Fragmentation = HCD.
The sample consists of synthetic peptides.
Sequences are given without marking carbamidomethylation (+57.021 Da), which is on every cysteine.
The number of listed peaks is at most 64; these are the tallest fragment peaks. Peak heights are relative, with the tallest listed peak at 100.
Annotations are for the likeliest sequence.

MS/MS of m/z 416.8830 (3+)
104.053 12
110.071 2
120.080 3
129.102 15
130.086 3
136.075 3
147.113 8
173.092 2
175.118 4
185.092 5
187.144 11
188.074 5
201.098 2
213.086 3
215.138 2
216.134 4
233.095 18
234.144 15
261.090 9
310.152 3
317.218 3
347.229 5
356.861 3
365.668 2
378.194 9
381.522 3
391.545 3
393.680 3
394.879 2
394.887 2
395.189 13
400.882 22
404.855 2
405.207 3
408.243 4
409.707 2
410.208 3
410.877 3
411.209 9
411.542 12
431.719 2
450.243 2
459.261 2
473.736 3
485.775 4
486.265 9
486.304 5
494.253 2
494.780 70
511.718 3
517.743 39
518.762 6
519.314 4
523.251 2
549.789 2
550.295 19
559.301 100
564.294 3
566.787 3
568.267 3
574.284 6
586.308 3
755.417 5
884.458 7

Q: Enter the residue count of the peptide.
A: Number of residues: 11.

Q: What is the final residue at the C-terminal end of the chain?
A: That is lysine (K).

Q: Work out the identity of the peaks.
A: y10++ at 559.30; y9++ at 494.78; y10-H2O++ at 550.30; a2 at 233.10; y2 at 234.14; y1-H2O at 129.10; imm. M at 104.05; precursor-NH3+++ M+1 at 411.54; y9-NH3++ at 486.27; precursor-NH3+++ at 411.21; b2 at 261.09; y1 at 147.11; y3 at 347.23; y5 at 519.31; y2-H2O at 216.13; y9-H2O++ at 485.78; precursor-H2O+++ at 410.88; y1-NH3 at 130.09; b6++ at 365.67; int(TA) at 173.09; y8++ at 459.26

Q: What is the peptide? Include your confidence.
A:
1. MEARNQTAISK [very high, 99%]

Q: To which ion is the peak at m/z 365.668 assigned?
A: m/z 365.668 is b6++: the first 6 residues (MEARNQ), charge 2+.

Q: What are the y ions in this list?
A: y1, y2, y3, y5, y8, y9 and y10.

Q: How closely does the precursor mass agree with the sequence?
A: The m/z calculates to 416.8837, so the error is -1.6 ppm.

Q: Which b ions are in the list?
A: b2 and b6.